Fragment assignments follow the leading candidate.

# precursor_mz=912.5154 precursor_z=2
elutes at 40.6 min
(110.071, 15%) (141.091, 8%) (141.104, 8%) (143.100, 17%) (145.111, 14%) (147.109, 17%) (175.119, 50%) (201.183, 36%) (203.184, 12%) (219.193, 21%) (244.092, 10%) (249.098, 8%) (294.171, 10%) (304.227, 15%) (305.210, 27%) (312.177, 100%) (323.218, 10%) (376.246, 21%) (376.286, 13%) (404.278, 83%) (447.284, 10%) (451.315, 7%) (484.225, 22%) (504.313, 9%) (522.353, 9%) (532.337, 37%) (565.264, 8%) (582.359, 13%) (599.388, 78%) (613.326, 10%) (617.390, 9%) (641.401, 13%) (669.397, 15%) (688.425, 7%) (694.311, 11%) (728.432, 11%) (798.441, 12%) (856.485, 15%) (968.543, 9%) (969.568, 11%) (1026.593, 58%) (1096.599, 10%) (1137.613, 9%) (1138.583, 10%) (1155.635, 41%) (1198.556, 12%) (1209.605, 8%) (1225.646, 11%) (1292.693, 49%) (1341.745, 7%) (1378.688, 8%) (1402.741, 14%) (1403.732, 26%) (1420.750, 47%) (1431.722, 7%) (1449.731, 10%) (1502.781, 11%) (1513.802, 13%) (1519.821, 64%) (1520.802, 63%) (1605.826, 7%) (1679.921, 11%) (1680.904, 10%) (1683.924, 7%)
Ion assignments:
* 110.071 = immonium H
* 175.119 = y1
* 305.210 = tag ion
* 376.286 = a1
* 404.278 = b1
* 532.337 = b2
* 582.359 = y5-NH3
* 599.388 = y5
* 613.326 = b8^2+
* 641.401 = a3
* 669.397 = b3
* 728.432 = y6
* 798.441 = b4
* 856.485 = y7
* 968.543 = b6
* 969.568 = y8
* 1026.593 = y9
* 1096.599 = b7
* 1137.613 = y10-H2O
* 1155.635 = y10
* 1225.646 = b8
* 1292.693 = y11
* 1402.741 = y12-H2O
* 1403.732 = y12-NH3
* 1420.750 = y12
Suggested sequence: (+304.21)-VQHEGLQEPLTLR (prob. 0.99)
Theoretical neutral mass: 1823.0208 Da
Intensity explained: 51%
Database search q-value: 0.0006
Measured neutral mass: 1823.016 Da
Stretches of unproven order: P9-L12

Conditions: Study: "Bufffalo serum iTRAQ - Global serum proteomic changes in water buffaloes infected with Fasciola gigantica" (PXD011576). Material from Bos taurus was analysed. Sample details: material: serum; extract: abundant protein depletion (ProteoMiner), tryptic peptides. enzyme=trypsin. Tandem mass spectra were obtained on LTQ Orbitrap by means of HCD fragmentation.